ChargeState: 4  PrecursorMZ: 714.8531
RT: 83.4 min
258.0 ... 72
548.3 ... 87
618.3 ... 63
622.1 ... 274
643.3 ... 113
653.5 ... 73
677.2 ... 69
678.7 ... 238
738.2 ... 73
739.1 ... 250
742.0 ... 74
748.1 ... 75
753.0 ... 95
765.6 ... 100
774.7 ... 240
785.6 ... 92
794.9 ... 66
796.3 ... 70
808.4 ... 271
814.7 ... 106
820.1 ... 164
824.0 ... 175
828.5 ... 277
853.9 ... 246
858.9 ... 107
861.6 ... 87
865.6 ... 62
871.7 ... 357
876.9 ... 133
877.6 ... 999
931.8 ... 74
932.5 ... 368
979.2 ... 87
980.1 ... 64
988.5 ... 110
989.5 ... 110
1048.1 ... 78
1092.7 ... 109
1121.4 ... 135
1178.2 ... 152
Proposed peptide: VKATAGDTHLGGEDFDSRLVNHFIQE
Confidence: 0.90
Molecular formula: C124H190N36O42 | Calculated monoisotopic mass: 2855.3838 Da | Precursor mass error: -0.2 ppm | Cleavages seen: 8 of 25 | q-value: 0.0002 | Protein: Probable heat shock protein ssa2 (ssa2, O59855) | Position in protein: 217-242 | Organism: Schizosaccharomyces pombe | Precursor neutral mass: 2855.383 Da | Order not fixed by the main ion series: V1-T4, G6-D7, T8-H9, G11-D14, F15-N21, F23-E26
Explained peaks:
258.0 ... 72 "y2-H2O"
548.3 ... 87 "unassigned"
618.3 ... 63 "unassigned"
622.1 ... 274 "y10++ or y16+++"
643.3 ... 113 "b7"
653.5 ... 73 "unassigned"
677.2 ... 69 "b14++"
678.7 ... 238 "unassigned"
738.2 ... 73 "unassigned"
739.1 ... 250 "y19+++"
742.0 ... 74 "unassigned"
748.1 ... 75 "unassigned"
753.0 ... 95 "y12++"
765.6 ... 100 "unassigned"
774.7 ... 240 "b22+++"
785.6 ... 92 "unassigned"
794.9 ... 66 "unassigned"
796.3 ... 70 "y21+++"
808.4 ... 271 "unassigned"
814.7 ... 106 "unassigned"
820.1 ... 164 "y22+++"
824.0 ... 175 "unassigned"
828.5 ... 277 "unassigned"
853.9 ... 246 "unassigned"
858.9 ... 107 "unassigned"
861.6 ... 87 "unassigned"
865.6 ... 62 "unassigned"
871.7 ... 357 "unassigned"
876.9 ... 133 "unassigned"
877.6 ... 999 "unassigned"
931.8 ... 74 "y16++"
932.5 ... 368 "unassigned"
979.2 ... 87 "unassigned"
980.1 ... 64 "unassigned"
988.5 ... 110 "y17++"
989.5 ... 110 "unassigned"
1048.1 ... 78 "y18-H2O++"
1092.7 ... 109 "b21++"
1121.4 ... 135 "unassigned"
1178.2 ... 152 "unassigned"

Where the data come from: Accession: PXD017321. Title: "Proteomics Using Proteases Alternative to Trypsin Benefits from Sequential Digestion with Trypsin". The sample was sourced from Schizosaccharomyces pombe OY26. Sample details: strain: oy26; material: whole cell lysate; extract: in-gel digest with GluC. The proteins underwent Glu-C digestion. Tandem mass spectra were obtained on LTQ Orbitrap Elite by means of CID fragmentation. Fragment masses are of low resolution, good to about 0.5 m/z.